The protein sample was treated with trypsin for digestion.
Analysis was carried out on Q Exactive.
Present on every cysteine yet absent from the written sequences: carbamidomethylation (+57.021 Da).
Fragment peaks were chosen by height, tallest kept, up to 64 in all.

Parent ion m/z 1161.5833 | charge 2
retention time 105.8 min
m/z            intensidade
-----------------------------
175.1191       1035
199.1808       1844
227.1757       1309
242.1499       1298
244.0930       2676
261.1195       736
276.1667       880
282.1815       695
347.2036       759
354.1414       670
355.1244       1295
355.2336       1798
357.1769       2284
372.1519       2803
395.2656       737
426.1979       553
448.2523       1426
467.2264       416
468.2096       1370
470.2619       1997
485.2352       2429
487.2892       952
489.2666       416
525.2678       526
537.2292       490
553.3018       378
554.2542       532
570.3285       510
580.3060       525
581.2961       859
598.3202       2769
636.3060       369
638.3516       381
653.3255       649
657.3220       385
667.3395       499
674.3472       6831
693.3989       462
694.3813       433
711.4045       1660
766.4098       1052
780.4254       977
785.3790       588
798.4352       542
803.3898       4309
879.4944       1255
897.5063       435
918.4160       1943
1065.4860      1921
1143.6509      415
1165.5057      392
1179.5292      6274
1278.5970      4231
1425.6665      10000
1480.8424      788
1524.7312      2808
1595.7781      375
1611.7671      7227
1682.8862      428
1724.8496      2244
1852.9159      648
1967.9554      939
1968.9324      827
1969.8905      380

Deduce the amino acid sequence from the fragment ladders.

The precursor has m/z 1161.5833 and charge 2+, which gives a neutral mass of 2321.152 Da.

y series, reading in from the C-terminus, initial value water plus a proton (19.018):
y1 175.1191: +156.1013 = R
y2 276.1667: +101.0476 = T
y3 347.2036: +71.0369 = A
y4 448.2523: +101.0487 = T
y6 674.3472: +226.0949 = tentatively E + P, order unknown
y7 803.3898: +129.0426 = E
y8 918.4160: +115.0262 = D
y9 1065.4860: +147.0700 = F
y10 1179.5292: +114.0432 = N
y11 1278.5970: +99.0678 = V
y12 1425.6665: +147.0695 = F
y13 1524.7312: +99.0647 = V
y14 1611.7671: +87.0359 = S
y15 1724.8496: +113.0825 = L/I
y16 1852.9159: +128.0663 = Q
The gap from the last y ion to the whole peptide (MH+) is 469.24, which corresponds to an unassigned stretch

From the N-terminus, the b series, with one proton (1.007) as its origin:
b2 227.1757: +226.1684 = a gap consistent with L/I + L/I
b3 355.2336: +128.0579 = Q
b4 470.2619: +115.0283 = D
b5 598.3202: +128.0583 = Q
b6 711.4045: +113.0843 = L/I
b7 798.4352: +87.0307 = S
b8 897.5063: +99.0711 = V
b10 1143.6509: +246.1446 = tentatively F + V, order unknown

Together the steps give [226.1684 Da]QDQLSVFVNFDE[226.0949 Da]TATR, with each open stretch written as its mass. Each L may be isoleucine.

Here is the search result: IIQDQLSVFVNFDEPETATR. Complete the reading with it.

Gap 226.1684 -> II (226.168)
Gap 226.0949 -> PE (226.095)
Its calculated mass is 2321.154 Da, and the precursor gives 2321.152.

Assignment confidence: firm, 99%
Matched peaks:
y1	175.1191
y2	276.1667
y3	347.2036
y4	448.2523
y6	674.3472
y7	803.3898
y8	918.4160
y9	1065.4860
y10	1179.5292
y11	1278.5970
y12	1425.6665
y13	1524.7312
y14	1611.7671
y15	1724.8496
y16	1852.9159
b2	227.1757
b3	355.2336
b4	470.2619
b5	598.3202
b6	711.4045
b7	798.4352
b8	897.5063
b10	1143.6509
y6-NH3	657.3220
y7-H2O	785.3790
b5-H2O	580.3060
b5-NH3	581.2961
b6-H2O	693.3989
b6-NH3	694.3813
b7-H2O	780.4254
b8-H2O	879.4944
a2	199.1808
a5	570.3285
internal-IQ	242.1499
internal-QD	244.0930
internal-IQD	357.1769
internal-QDQ	372.1519
internal-IQDQ	485.2352